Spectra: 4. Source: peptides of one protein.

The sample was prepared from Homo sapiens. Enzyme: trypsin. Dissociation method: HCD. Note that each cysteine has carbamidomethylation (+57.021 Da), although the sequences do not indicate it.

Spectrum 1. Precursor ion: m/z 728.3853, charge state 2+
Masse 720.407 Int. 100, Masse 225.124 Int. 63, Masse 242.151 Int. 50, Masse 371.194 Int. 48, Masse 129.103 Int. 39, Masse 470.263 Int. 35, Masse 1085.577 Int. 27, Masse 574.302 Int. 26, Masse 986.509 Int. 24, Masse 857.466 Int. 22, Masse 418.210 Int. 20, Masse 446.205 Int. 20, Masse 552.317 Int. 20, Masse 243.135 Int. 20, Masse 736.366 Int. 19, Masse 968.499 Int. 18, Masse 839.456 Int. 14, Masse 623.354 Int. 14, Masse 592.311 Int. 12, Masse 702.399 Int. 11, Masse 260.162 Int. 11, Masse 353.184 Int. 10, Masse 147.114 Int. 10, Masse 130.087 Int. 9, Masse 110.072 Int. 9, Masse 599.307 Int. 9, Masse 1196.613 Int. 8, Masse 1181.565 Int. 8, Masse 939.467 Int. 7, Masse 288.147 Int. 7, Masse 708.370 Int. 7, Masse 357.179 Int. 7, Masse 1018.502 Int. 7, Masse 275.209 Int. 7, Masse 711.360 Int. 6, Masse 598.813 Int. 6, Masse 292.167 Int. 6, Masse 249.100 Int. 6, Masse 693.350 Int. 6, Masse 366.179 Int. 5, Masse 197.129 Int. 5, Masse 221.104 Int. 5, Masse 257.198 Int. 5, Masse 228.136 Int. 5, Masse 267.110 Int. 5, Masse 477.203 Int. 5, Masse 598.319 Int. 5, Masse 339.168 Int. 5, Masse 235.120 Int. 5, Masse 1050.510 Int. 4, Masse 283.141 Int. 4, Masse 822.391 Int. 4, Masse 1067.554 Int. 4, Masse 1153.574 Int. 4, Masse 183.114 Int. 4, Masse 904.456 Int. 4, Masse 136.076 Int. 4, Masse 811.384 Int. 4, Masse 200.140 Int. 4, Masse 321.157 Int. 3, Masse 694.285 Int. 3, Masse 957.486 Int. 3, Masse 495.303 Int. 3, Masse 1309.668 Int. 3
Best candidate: (+42.01)-SIQVEHPAGGYKK
Confidence: 0.99
Alternative assignments: none
Fragment matches:
imm H	110.072
y(1)-H2O	129.103
y(1)-NH3	130.087
imm Y	136.076
y(1)	147.114
internal QV-CO	200.140
b(2)-H2O	225.124
internal QV	228.136
internal HP	235.120
internal IQ	242.151
b(2)	243.135
internal EH-H2O	249.100
y(2)-H2O	257.198
internal EH	267.110
y(2)	275.209
internal PAGG	283.141
internal YK	292.167
internal QVE-H2O	339.168
b(3)-H2O	353.184
internal QVE	357.179
internal VEH	366.179
b(3)	371.194
internal PAGGY	446.205
b(4)	470.263
y(5)	552.317
internal PAGGYK	574.302
y(11)-H2O^2	598.319
y(11)-NH3^2	598.813
b(5)	599.307
y(6)	623.354
a(6)	708.370
y(7)	720.407
b(6)	736.366
y(8)	857.466
b(8)	904.456
y(9)-H2O	968.499
y(9)	986.509
b(10)	1018.502
y(10)	1085.577
a(11)	1153.574
b(11)	1181.565
y(11)-NH3	1196.613
b(12)	1309.668

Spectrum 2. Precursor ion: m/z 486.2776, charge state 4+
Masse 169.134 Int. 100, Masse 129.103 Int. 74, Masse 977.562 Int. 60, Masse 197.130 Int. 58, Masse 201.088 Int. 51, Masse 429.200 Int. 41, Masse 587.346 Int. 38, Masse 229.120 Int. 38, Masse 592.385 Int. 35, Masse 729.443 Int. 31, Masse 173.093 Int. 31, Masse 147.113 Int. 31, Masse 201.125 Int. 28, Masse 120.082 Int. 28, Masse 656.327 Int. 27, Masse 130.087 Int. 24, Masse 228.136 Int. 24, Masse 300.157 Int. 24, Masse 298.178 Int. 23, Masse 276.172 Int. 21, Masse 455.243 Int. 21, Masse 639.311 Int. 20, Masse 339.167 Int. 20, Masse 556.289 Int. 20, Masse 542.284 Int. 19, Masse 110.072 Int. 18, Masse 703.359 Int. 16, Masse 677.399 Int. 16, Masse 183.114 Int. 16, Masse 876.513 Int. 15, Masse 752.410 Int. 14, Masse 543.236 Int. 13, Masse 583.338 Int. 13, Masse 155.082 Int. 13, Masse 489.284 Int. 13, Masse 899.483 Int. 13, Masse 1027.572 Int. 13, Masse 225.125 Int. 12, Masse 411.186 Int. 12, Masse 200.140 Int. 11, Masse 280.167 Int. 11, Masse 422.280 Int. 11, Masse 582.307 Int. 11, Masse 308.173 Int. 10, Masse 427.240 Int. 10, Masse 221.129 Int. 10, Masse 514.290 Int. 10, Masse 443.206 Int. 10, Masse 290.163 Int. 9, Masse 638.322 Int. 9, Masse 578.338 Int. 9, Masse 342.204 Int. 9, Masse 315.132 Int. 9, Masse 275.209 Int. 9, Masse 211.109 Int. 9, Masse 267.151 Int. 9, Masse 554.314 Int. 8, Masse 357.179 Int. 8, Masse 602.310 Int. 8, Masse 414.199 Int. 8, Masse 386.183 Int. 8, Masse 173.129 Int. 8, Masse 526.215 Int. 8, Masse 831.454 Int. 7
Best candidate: AEVEINIPVTFHGLFKK
Confidence: 0.99
Alternative assignments: none
Fragment matches:
imm H	110.072
imm F	120.082
y(1)-H2O	129.103
y(1)-NH3	130.087
y(1)	147.113
internal PV-CO	169.134
a(2)	173.093
internal VT-CO	173.129
internal VT-H2O	183.114
internal PV	197.130
internal IN-CO	200.140
b(2)	201.088
internal VT	201.125
internal EV-H2O	211.109
internal IN	228.136
internal EV	229.120
y(2)	275.209
internal FK	276.172
internal PVT-H2O	280.167
internal PVT	298.178
b(3)	300.157
internal HGL	308.173
internal EIN-H2O	339.167
internal VEI	342.204
internal EIN	357.179
internal TFH	386.183
b(4)-H2O	411.186
y(3)	422.280
b(4)	429.200
internal TFHG	443.206
internal FHGL	455.243
y(8)^2	489.284
a(5)	514.290
b(5)	542.284
y(10)-H2O^2	578.338
internal PVTFH	582.307
y(10)^2	587.346
y(5)	592.385
b(6)-H2O	638.322
b(6)	656.327
y(6)	729.443
y(7)	876.513
y(8)	977.562

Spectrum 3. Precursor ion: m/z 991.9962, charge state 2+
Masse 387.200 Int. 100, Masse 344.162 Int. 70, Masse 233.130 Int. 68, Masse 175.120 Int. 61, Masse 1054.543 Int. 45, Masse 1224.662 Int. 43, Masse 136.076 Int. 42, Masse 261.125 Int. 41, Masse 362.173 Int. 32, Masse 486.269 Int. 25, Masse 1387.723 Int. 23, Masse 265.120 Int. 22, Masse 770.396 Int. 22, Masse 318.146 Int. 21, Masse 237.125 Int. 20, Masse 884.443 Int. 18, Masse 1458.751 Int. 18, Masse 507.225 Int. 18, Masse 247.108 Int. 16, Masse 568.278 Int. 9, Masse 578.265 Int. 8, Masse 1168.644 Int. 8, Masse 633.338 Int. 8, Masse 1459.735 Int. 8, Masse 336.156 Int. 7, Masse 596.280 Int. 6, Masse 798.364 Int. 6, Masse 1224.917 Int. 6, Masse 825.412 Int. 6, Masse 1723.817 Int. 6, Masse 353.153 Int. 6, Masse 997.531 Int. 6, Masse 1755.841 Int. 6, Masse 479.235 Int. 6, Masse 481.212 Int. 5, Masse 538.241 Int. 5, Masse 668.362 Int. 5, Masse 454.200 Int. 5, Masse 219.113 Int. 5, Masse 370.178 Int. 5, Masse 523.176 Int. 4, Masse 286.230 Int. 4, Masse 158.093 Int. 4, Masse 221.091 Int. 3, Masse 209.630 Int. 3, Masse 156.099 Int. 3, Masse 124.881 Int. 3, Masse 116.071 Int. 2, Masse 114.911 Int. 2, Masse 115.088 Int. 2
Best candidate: PYTYAYGLGLNHFVPDR
Confidence: 0.99
Alternative assignments: none
Fragment matches:
imm Y	136.076
y(1)-NH3	158.093
y(1)	175.120
a(2)	233.130
internal YT-CO	237.125
internal YT-H2O	247.108
b(2)	261.125
internal YT	265.120
internal TYA-H2O	318.146
internal TYA	336.156
b(3)-H2O	344.162
b(3)	362.173
y(3)-NH3	370.178
y(3)	387.200
y(4)	486.269
b(4)-H2O	507.225
a(5)	568.278
b(5)-H2O	578.265
b(5)	596.280
y(5)	633.338
y(6)	770.396
y(7)	884.443
y(8)	997.531
y(9)	1054.543
y(11)	1224.662
y(12)	1387.723
y(13)	1458.751

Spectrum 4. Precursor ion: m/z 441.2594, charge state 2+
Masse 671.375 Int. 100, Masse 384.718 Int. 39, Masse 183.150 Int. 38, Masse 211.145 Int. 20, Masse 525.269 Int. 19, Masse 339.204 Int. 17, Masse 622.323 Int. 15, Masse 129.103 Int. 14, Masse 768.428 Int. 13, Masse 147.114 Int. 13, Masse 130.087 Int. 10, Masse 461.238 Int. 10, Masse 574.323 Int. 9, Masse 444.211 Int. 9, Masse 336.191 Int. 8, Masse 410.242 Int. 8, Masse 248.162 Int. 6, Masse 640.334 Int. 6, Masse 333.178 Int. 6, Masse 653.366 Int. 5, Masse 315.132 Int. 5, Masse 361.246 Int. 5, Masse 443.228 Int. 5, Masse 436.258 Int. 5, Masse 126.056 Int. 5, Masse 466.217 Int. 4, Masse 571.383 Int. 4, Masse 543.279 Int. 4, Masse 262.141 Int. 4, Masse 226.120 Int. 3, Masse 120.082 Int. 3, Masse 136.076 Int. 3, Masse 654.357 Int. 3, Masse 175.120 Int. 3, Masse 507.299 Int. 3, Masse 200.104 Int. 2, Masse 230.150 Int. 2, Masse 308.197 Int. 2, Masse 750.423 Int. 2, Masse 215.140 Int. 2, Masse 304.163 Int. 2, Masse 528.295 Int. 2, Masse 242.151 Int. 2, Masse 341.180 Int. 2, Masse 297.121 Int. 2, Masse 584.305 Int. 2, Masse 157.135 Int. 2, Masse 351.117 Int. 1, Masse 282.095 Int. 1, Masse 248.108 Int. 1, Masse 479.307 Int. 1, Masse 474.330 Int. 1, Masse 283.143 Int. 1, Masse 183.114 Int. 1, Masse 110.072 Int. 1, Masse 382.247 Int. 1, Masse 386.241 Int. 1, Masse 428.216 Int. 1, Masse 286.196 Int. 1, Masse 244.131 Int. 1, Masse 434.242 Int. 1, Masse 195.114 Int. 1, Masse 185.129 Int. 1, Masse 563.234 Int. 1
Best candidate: IPPLQADK
Confidence: 0.99
Alternative assignments: none
Fragment matches:
y(1)-H2O	129.103
y(1)-NH3	130.087
y(1)	147.114
a(2)	183.150
internal PP	195.114
internal QA	200.104
b(2)	211.145
internal LQ	242.151
y(2)-H2O	244.131
y(2)	262.141
b(3)	308.197
internal QAD	315.132
y(3)	333.178
y(6)^2	336.191
internal PLQ	339.204
y(7)^2	384.718
internal PLQA	410.242
internal LQAD	428.216
internal PPLQ	436.258
y(4)-H2O	443.228
y(4)-NH3	444.211
y(4)	461.238
internal PPLQA	507.299
internal PLQAD	525.269
y(5)	574.323
internal PPLQAD	622.323
y(6)-H2O	653.366
y(6)	671.375
y(7)-H2O	750.423
y(7)	768.428

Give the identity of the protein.
Retinoid isomerohydrolase (RPE65, Q16518).

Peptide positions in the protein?
SIQVEHPAGGYKK (2-14), IPPLQADK (209-216), PYTYAYGLGLNHFVPDR (430-446), AEVEINIPVTFHGLFKK (516-532).

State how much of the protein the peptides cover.
Residues covered: 55; residues in the protein: 533; coverage: 10%.